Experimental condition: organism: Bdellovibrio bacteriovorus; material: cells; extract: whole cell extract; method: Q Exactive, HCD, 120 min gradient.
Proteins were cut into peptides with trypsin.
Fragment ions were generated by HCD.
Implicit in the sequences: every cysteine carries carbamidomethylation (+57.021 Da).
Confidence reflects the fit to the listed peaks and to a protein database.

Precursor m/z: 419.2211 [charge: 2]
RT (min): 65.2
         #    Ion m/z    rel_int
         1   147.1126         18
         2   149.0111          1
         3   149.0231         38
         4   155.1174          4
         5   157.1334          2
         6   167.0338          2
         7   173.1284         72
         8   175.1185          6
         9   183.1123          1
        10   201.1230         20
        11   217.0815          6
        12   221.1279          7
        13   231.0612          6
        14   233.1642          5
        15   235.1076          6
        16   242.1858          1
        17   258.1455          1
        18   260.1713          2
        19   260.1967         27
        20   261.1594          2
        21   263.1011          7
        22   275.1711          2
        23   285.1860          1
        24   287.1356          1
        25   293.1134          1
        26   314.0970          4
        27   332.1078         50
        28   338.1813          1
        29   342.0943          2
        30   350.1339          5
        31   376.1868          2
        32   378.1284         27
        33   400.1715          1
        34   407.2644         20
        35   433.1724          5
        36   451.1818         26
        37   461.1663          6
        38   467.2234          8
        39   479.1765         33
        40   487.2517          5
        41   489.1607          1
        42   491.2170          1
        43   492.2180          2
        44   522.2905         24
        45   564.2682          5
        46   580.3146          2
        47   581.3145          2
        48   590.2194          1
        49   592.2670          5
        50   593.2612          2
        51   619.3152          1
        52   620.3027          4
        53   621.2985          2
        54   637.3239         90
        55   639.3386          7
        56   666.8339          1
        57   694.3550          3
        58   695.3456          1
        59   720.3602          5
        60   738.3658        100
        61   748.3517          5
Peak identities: {"738.3658": "y_6", "637.3239": "y_5", "173.1284": "a_2", "332.1078": "int(TDD)", "479.1765": "int(TDDF)", "260.1967": "y_2", "378.1284": "int(DDF)", "522.2905": "y_4", "407.2644": "y_3", "201.1230": "b_2", "147.1126": "y_1", "263.1011": "int(DF)", "231.0612": "int(DD)", "235.1076": "int(DF-CO)", "217.0815": "int(TD)", "233.1642": "int(FI-CO)", "720.3602": "y_6-H2O", "314.0970": "int(TDD-H2O)", "376.1868": "int(DFI)", "261.1594": "int(FI)", "242.1858": "y_2-H2O", "183.1123": "b_2-H2O"}
Interpretation: VTDDFIK
Confidence in the match: confident, 99%
Modified residues: none; Chemical formula: C38H60N8O13; Precursor mass error: -0.4 ppm; Matched intensity: 75%; Backbone bonds with an ion: 6 of 6; From protein: Ribosome-recycling factor (frr, P61302); Protein positions: 164-170; Residues the ladder does not order: none